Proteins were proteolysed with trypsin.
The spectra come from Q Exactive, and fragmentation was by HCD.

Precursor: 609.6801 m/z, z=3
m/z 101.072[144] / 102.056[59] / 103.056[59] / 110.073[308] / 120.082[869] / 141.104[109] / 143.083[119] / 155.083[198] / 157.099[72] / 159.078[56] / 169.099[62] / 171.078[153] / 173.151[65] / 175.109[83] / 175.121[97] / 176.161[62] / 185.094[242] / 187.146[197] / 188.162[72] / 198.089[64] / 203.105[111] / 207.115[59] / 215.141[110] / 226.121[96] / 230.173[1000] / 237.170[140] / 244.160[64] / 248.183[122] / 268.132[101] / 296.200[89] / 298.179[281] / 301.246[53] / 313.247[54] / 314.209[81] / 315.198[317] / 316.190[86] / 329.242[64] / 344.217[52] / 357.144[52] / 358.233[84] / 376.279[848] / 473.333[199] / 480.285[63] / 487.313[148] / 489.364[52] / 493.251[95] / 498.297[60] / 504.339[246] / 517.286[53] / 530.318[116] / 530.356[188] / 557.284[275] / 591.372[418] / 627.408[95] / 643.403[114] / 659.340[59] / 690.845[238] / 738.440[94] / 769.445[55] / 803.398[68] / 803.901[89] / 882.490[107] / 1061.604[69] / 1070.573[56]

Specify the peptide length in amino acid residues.
Residues: 15.

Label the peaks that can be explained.
376.28 -> y(1) +K[TMT6plex], 504.34 -> y(2) +Q, 591.37 -> y(3) +S, 738.44 -> y(4) +F, 882.49 -> y(6) +GS, 1070.57 -> y(8) +ST, 203.11 -> b(2) +TT, 316.19 -> b(3) +L, 487.31 -> y(2)-NH3, 244.16 -> y(2)-NH3++, 185.09 -> b(2)-H2O, 298.18 -> b(3)-H2O, 498.30 -> b(5)-H2O, 175.11 -> a(2), 296.20 -> int. TLV-H2O, 314.21 -> int. TLV, 101.07 -> Q immonium, 120.08 -> F immonium, 230.17 -> intact tag

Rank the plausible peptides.
TTLVTIQSTGSFSQK[TMT6plex]
Estimated probability: 99%

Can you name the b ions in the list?
b2 and b3.

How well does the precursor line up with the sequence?
The calculated m/z comes out at 609.6736, for an error of +10.7 ppm.